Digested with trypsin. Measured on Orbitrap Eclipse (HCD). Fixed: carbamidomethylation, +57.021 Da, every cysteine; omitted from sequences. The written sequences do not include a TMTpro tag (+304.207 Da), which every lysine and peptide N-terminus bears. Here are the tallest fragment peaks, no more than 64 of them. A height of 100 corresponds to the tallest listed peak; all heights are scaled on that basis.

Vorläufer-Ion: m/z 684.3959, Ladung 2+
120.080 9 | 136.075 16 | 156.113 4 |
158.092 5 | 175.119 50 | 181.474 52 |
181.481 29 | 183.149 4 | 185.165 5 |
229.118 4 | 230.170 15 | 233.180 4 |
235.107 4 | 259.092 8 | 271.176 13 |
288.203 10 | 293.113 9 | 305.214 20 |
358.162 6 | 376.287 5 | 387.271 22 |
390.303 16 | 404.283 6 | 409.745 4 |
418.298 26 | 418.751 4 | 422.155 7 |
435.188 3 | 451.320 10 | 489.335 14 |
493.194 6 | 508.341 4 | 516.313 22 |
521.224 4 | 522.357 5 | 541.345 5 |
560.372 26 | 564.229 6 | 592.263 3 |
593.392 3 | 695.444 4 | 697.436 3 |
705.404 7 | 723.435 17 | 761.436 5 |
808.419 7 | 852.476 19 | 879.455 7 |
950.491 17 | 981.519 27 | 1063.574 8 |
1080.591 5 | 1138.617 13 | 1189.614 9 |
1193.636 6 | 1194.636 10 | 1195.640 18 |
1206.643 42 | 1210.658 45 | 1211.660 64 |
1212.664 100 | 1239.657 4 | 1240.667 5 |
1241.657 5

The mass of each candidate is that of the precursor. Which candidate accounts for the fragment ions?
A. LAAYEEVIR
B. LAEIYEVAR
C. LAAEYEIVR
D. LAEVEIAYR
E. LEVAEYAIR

Final answer: A, LAAYEEVIR.

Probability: 99%
Explained peaks:
175.119	y1
981.519	b6
560.372	b3
418.298	b1
516.313	y4
387.271	y3
305.214	cleaved tag
852.476	b5
950.491	y8
723.435	b4
390.303	a1
136.075	immonium Y
489.335	b2
271.176	y2-NH3
288.203	y2
808.419	y6
422.155	int. YEE
879.455	y7
493.194	int. AYEE
358.162	int. EEV
158.092	y1-NH3
1080.591	b7
695.444	a4
521.224	int. YEEV
435.188	int. AAYE